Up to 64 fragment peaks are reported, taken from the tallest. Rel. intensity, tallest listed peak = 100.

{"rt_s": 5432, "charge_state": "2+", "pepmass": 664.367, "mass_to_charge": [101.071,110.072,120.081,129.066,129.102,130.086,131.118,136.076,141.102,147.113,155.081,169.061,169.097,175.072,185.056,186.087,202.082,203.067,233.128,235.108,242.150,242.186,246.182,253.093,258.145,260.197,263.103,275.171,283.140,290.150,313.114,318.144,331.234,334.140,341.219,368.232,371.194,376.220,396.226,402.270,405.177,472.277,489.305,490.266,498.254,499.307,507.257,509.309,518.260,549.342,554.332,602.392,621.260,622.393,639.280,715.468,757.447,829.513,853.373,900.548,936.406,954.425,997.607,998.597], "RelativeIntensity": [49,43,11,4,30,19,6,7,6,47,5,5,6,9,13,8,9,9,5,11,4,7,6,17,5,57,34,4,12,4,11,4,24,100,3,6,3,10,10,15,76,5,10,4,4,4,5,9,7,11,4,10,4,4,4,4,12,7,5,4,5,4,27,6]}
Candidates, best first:
  DSQPANILLTQK (99%)
Elemental formula: C57H98N16O20; Calculated mass: 1326.7143 Da; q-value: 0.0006; From protein: AIP3 domain-containing protein (C14F11.4, B3WFT8); Location: 372-383; Taxon: Caenorhabditis elegans; Order taken from the database: D1-S2
Marked peaks: 101.071 -> Imm-Q | 129.102 -> y1-H2O | 130.086 -> y1-NH3 | 147.113 -> y1 | 175.072 -> a2 | 185.056 -> b2-H2O | 203.067 -> b2 | 258.145 -> y2-NH3 | 275.171 -> y2 | 283.140 -> internal PAN | 313.114 -> b3-H2O | 341.219 -> internal NIL | 376.220 -> y3 | 396.226 -> internal PANI | 472.277 -> y4-NH3 | 489.305 -> y4 | 499.307 -> y9++ | 509.309 -> internal PANIL | 554.332 -> y10-H2O++ | 602.392 -> y5 | 622.393 -> internal PANILL | 715.468 -> y6 | 829.513 -> y7 | 900.548 -> y8 | 997.607 -> y9

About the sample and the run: Organisms in this study: Caenorhabditis elegans and Homo sapiens. The digest was prepared with trypsin. Spectra from Q Exactive HF, fragmentation method HCD.